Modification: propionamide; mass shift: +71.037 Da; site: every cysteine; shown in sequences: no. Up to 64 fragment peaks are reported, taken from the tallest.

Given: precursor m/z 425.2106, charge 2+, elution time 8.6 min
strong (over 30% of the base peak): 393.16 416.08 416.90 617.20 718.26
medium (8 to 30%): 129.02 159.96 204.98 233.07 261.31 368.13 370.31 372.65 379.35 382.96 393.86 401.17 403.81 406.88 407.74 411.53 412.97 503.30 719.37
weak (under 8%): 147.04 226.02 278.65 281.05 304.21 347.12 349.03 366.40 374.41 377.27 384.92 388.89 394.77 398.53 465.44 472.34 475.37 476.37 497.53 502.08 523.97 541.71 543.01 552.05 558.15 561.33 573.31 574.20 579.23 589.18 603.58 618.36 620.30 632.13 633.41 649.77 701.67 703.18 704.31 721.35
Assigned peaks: 147.04 y1; 261.31 y2; 374.41 y3; 503.30 y4; 617.20 y5; 718.26 y6; 233.07 b2; 347.12 b3; 589.18 b5; 703.18 b6; 129.02 y1-H2O; 204.98 a2; 416.08 parent-H2O²⁺; 618.36 y5+i; 704.31 b6+i; 719.37 y6+i
Putative peptide: MTNELNK
Chance of being right: 0.99
Alternative assignments: none
Monoisotopic mass: 848.4062 Da
Precursor mass error: +0.5 ppm
Backbone bonds with an ion: 6 of 6
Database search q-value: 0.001
Source protein: Pyridoxal 5'-phosphate synthase subunit PdxS (pdxS, A0A4P9CBJ8)

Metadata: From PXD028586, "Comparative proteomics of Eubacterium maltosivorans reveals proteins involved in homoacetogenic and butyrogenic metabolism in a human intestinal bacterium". Species: Eubacterium maltosivorans. Conditions of this sample: material: cells; time: late exponential phase. Enzyme: trypsin. Mass spectrometer: LTQ Orbitrap. Fragmentation method: CID. Fragment masses are of low resolution, good to about 0.5 m/z.